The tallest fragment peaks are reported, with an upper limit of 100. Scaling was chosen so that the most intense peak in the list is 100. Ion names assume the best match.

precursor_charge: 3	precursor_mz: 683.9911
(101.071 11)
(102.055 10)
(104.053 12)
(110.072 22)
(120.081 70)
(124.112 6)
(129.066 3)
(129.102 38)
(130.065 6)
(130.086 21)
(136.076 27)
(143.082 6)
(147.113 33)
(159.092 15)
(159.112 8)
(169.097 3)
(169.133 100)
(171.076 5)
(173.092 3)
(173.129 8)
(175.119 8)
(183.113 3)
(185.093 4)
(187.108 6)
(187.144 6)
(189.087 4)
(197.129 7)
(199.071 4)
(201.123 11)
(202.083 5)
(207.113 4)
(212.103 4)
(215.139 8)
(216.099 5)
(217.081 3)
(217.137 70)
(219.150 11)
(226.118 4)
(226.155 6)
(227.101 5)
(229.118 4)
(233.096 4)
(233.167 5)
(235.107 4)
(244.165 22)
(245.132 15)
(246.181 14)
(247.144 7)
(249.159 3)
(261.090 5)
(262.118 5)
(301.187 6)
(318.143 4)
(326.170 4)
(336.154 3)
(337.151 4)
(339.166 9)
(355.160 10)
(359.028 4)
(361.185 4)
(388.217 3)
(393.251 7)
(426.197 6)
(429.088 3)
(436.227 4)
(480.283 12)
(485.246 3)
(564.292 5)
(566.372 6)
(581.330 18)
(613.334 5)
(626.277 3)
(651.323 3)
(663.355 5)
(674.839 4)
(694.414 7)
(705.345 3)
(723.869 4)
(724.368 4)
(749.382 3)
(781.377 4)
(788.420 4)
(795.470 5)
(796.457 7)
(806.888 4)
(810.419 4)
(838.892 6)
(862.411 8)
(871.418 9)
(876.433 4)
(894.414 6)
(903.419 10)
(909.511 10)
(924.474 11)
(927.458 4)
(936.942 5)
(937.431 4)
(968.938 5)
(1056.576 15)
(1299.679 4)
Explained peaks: 120.081 Imm-F; 217.137 a2+; 129.102 y1-H2O+; 147.113 y1+; 130.086 y1-NH3+; 581.330 y5+; 245.132 b2+; 1056.576 y9+; 246.181 y2+; 104.053 Imm-M; 480.283 y4+; 903.419 y15++; 909.511 y8+; 102.055 Imm-E; 871.418 y15-CH4SO++; 694.414 y6+; 393.251 y3+; 197.129 y3++; 894.414 y15-H2O++; 838.892 y14++; 968.938 y16++; 795.470 y7+; 936.942 y16-CH4SO++; 724.368 y12++ 13C; 318.143 int TSF-H2O; 781.377 y13++; 723.869 y12++; 336.154 int TSF; 749.382 y13-CH4SO++
Candidates:
- LMEDDM[Oxidation]DKFNTITSFVK (99%)
PTMs: oxidation on M6
Chemical formula: C89H140N20O31S2
Calculated monoisotopic mass: 2048.9435 Da
Share of listed intensity explained: 44%
Protein: RNA helicase (Dmel\CG7878, Q7K4L8)
Species: Drosophila melanogaster
Measured neutral mass: 2048.951 Da

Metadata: The sample originates from Drosophila melanogaster. The protein sample was treated with trypsin for digestion. The measurements used Q Exactive as the mass spectrometer and HCD for fragmentation.